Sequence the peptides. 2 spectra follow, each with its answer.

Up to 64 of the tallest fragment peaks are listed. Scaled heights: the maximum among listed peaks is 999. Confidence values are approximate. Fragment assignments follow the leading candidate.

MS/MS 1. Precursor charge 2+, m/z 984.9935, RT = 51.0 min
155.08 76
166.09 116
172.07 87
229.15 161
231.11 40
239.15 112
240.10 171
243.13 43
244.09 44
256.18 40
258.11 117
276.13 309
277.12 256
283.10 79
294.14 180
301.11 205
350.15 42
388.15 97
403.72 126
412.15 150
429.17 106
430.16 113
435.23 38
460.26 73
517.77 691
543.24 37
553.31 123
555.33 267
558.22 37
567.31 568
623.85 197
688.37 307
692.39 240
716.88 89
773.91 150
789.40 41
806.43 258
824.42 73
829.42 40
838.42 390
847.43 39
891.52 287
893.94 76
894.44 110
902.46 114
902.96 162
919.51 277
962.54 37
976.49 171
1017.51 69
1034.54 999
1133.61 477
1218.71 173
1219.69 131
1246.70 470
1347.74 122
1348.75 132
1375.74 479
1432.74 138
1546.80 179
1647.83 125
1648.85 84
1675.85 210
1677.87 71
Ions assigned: y1 = 166.09; internal GN = 172.07; b2-NH3 = 239.15; internal EQ-H2O = 240.10; internal LE = 243.13; internal NE = 244.09; b2 = 256.18; internal EQ = 258.11; y2-H2O = 276.13; y2-NH3 = 277.12; internal EGN-H2O = 283.10; y2 = 294.14; internal EGN = 301.11; internal GNEQ = 429.17; internal EGNE = 430.16; b8++ = 460.26; b9++ = 517.77; b5 = 555.33; b10++ = 567.31; b11++ = 623.85; b12++ = 688.37; b6 = 692.39; b13++ = 716.88; b14++ = 773.91; b7-NH3 = 789.40; b7 = 806.43; b15-H2O++ = 829.42; b15++ = 838.42; a8 = 891.52; b16-NH3++ = 893.94; b16-NH3++ M+1 = 894.44; b16++ = 902.46; b16++ M+1 = 902.96; b8 = 919.51; parent-NH3++ = 976.49; b9-NH3 = 1017.51; b9 = 1034.54; b10 = 1133.61; b11 = 1246.70; a12 = 1347.74; a12 M+1 = 1348.75; b12 = 1375.74; b14 = 1546.80; b15 = 1675.85
Possible sequences: {"VRLGEHNIDVLEGNEQF": "99%"}

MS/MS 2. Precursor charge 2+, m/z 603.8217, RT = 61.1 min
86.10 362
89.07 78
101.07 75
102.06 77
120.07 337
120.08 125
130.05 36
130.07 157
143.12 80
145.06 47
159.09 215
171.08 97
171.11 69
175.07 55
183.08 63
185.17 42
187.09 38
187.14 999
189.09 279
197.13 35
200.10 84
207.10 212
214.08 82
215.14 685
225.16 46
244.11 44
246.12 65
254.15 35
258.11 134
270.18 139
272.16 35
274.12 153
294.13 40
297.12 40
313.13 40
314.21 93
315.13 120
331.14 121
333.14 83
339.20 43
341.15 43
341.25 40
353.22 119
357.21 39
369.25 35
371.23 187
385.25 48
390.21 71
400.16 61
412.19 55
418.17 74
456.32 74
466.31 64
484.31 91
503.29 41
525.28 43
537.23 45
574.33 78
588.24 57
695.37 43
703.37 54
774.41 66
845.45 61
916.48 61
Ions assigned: immonium L/I = 86.10; y1-H2O = 102.06; y1 = 120.07; internal GI-CO = 143.12; internal GS = 145.06; immonium W = 159.09; internal GI = 171.11; internal SS = 175.07; a2 = 187.14; y2-H2O = 189.09; b2-H2O = 197.13; y2 = 207.10; b2 = 215.14; internal WG = 244.11; internal SW-CO = 246.12; internal LVG = 270.18; internal SW = 274.12; y3 = 294.13; internal SWG-H2O = 313.13; b3 = 314.21; internal SWG = 331.14; y4-H2O = 333.14; b4-H2O = 353.22; internal GIVS = 357.21; internal VGIV = 369.25; b4 = 371.23; internal SWGS = 418.17; a5 = 456.32; b5-H2O = 466.31; b5 = 484.31; y5 = 537.23
Possible sequences: {"TLVGIVSWGSST": "99%"}

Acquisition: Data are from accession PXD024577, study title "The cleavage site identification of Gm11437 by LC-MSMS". The sample is from Mus musculus. The study aims to find the cleavage site that produces Famsin, the N-terminal cleavage product of the single-transmembrane protein Gm11437. The N-terminal product was purified from the culture medium of Sf9 insect cells infected with Gm11437-FLAG-His. The protein gel band was digested with different protease combinations and analysed by LC-MS/MS to map its sequence. Sample details: strain: Sf9 cells; material: purified protein from culture medium (gel band); genotype: expression of mouse Gm11437-FLAG-His; extract: in-gel digestion. Peptides were generated by digestion with chymotrypsin. Data acquired on Q Exactive.